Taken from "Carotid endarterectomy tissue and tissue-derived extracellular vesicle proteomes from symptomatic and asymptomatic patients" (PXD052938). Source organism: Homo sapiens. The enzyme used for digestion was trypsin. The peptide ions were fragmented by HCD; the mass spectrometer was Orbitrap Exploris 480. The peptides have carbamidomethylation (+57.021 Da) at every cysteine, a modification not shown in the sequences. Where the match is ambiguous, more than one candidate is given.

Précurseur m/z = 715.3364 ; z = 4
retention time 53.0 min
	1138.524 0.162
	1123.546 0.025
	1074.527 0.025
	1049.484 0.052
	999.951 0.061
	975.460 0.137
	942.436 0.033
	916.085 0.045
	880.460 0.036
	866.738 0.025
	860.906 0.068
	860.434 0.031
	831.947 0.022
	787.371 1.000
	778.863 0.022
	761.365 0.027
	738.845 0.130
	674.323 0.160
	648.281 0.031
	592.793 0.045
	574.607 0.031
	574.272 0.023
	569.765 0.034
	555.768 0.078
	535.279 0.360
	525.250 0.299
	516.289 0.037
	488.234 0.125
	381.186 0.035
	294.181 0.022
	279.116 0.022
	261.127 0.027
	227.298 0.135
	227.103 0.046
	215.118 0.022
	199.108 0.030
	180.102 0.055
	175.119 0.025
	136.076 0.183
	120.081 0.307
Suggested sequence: IM(ox)YSHLVDYFPEYDGPQRDAQAAR
Assignment confidence: 99%
Molecular formula: C127H184N34O40S
Calculated monoisotopic mass: 2857.3130 Da
Mass error: +1.2 ppm
Explained intensity: 89%
Cleavages seen: 13 of 23
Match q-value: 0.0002
Protein: Guanine nucleotide-binding protein G(q) subunit alpha (GNAQ, P50148)
Residues: 283-306
Residues the ladder does not order: I1-M2, Y3-H5, G15-D19, A20-A23
Peaks accounted for: 120.081 -> imm F, 136.076 -> imm Y, 175.119 -> y1, 199.108 -> int(PE-CO), 227.103 -> int(PE), 261.127 -> b2, 381.186 -> b6++, 488.234 -> b8++, 516.289 -> y5, 525.250 -> y14+++, 535.279 -> y10++, 569.765 -> b9++, 574.272 -> y15+++, 574.607 -> y15+++ isotope, 592.793 -> y11++, 648.281 -> b5, 674.323 -> y12++, 738.845 -> y13++, 761.365 -> b6, 778.863 -> y14-NH3++, 787.371 -> y14++, 860.434 -> b7, 860.906 -> y15++, 866.738 -> y22+++, 942.436 -> y16++, 975.460 -> b8, 999.951 -> y17++, 1049.484 -> y18++, 1074.527 -> b9-CH4SO, 1138.524 -> b9